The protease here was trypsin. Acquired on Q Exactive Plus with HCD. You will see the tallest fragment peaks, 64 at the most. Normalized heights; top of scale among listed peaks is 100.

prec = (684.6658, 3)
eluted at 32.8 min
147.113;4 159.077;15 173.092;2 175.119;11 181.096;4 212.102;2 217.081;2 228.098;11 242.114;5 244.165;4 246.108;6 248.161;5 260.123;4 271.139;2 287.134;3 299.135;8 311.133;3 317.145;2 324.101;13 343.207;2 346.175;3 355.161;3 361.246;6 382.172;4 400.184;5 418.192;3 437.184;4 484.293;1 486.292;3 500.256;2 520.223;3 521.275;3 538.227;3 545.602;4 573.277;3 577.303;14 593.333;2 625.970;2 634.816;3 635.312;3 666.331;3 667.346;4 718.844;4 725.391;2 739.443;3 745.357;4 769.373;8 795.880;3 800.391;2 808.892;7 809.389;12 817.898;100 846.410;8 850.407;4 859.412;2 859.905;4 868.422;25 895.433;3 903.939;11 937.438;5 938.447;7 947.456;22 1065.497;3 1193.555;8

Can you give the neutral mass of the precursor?
2050.976 Da, where the mass equals 3 times (m/z − 1.00728).

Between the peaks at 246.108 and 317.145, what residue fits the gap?
The spacing of 71.037 matches alanine (A), whose residue mass is 71.037.

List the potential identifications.
SASATPTSRPYSTGSTSTHR, 0.99

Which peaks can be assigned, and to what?
817.898 y15^2; 868.422 y16^2; 947.456 y18^2; 159.077 b2; 809.389 y15-17^2; 903.939 y17^2; 175.119 y1; 228.098 b3-18; 846.410 y8; 299.135 b4-18; 1193.555 y11; 769.373 y14^2; 938.447 y18-18^2; 808.892 y15-18^2; 246.108 b3; 242.114 int(SAT-18); 400.184 b5-18; 718.844 y13^2; 745.357 y7; 260.123 int(SAT); 859.905 y16-17^2; 895.433 y17-17^2; 666.331 y12-18^2; 418.192 b5; 317.145 b4; 500.256 y4; 173.092 int(AT)

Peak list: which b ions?
b2, b3, b4 and b5.

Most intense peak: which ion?
That's y15^2 at m/z 817.898, in other words the last 15 residues (PTSRPYSTGSTSTHR), charge 2+.

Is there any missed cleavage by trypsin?
No, none.

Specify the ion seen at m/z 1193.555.
The signal at m/z 1193.555 corresponds to y11, namely the last 11 residues (PYSTGSTSTHR), charge 1+.